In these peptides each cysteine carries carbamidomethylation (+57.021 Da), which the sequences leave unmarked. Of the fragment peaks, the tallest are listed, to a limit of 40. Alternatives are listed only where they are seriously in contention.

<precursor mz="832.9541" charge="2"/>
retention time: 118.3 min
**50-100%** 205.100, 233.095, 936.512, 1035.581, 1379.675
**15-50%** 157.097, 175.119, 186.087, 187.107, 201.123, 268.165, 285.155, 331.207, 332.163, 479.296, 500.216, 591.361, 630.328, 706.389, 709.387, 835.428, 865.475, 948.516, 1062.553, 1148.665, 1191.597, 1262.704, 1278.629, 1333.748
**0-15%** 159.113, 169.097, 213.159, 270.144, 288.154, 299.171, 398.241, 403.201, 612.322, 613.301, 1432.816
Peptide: TMVANLVAGVTEGFKK
Match confidence: high, 99%
Also possible: none
Chemical formula: C74H125N19O22S; Calculated mass: 1663.8967 Da; Source protein: Large ribosomal subunit protein uL6 (rplF, Q5LW43); Residues the ladder does not order: T1-M2, G9-V10, T11-E12, G13-K16
Peak annotations:
157.097	GV internal
186.087	AN internal
201.123	VT internal
205.100	a2
213.159	LV internal
233.095	b2
285.155	VAN internal
299.171	ANL internal
332.163	b3
398.241	VANL internal
403.201	b4
479.296	y4
500.216	b5-NH3
612.322	b6-H2O
613.301	b6-NH3
630.328	b6
709.387	y6
865.475	y8
936.512	y9
1035.581	y10
1148.665	y11
1262.704	y12
1333.748	y13
1432.816	y14
Looks chimeric with: VSVTSENLEDFLGVR (2+), giving y1 175.119, b2 187.107, y3 331.207, y5 591.361, y6 706.389, y7 835.428, y8 948.516, y9 1062.553, y10 1191.597, y11 1278.629, y12 1379.675

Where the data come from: Species in the dataset: Alteromonas macleodii and Ruegeria pomeroyi DSS-3. Peptides were produced with trypsin as the protease. Spectrometer: Orbitrap Fusion.